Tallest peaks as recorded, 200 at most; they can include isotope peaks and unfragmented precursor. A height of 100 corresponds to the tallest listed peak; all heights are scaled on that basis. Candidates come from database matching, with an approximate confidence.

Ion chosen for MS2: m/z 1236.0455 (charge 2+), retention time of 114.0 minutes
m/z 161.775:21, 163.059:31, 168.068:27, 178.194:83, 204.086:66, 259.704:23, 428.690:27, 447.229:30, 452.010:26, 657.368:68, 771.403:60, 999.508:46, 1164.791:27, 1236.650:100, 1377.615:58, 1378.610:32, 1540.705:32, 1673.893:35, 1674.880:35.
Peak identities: 447.229 is y_4, 657.368 is y_6 +PI, 771.403 is y_7 +N, 999.508 is y_9 +VE, 1377.615 is y_12 +SC(+57.02)M, 1540.705 is y_13 +Y, 1378.610 is y_12 M+1
Matches: {"VLMEDDDLYSC(+57.02)MVENPISQGR": "strong"}
Molecular formula: C102H163N27O38S3
Calculated mass: 2470.0814 Da
Error: -2.0 ppm
Backbone bonds with an ion: 6 of 20
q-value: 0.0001
Measured neutral mass: 2470.076 Da
Order taken from the database: V1-L8, S10-M12, V13-E14, P16-I17, S18-R21

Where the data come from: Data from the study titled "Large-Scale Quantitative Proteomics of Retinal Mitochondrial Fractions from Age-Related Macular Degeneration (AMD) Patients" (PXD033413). Species: Homo sapiens. Conditions of this sample: material: retinal pigment epithelium, organelle-enriched fraction; clinical group: early AMD (Minnesota Grading System stage 2). Protease used: trypsin. Spectra were acquired on Orbitrap Fusion Lumos.